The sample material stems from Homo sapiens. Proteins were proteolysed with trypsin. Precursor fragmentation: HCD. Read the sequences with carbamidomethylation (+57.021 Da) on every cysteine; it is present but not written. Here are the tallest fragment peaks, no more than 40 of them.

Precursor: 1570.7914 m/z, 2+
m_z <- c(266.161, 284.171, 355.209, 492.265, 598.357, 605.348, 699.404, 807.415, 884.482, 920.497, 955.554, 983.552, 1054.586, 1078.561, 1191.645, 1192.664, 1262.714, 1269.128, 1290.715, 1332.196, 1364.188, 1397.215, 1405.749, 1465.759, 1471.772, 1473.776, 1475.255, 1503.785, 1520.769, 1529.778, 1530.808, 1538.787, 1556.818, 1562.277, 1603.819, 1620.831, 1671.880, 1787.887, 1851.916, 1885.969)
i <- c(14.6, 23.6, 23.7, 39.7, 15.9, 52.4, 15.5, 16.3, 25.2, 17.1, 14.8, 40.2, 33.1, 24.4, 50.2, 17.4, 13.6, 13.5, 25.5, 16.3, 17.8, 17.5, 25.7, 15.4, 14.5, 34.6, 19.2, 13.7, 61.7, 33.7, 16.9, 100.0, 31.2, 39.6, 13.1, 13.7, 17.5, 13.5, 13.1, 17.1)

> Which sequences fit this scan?
KVADALTNAVAHVDDM(+15.99)PNALSALSDLHAHK
Certainty: 0.99

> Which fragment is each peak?
y2 (284.171) | y3 (355.209) | y4 (492.265) | y5 (605.348) | y7 (807.415) | y8 (920.497) | y10 (1078.561) | y14 (1473.776) | y15 (1620.831) | y26^2 (1364.188) | b6 (598.357) | b7 (699.404) | b9 (884.482) | b10 (983.552) | b11 (1054.586) | b12 (1191.645) | b13 (1290.715) | b14 (1405.749) | b15 (1520.769) | y2-H2O (266.161) | y15-CH4SO (1556.818) | a10 (955.554) | a13 (1262.714) | parent-CH4SO^2 (1538.787) | parent-NH3^2 (1562.277)

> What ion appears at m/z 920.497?
m/z 920.497 = y8; the last 8 residues (LSDLHAHK), charge 1+.

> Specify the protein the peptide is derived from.
Hemoglobin subunit alpha (HBA1, P69905), residues 62 to 91.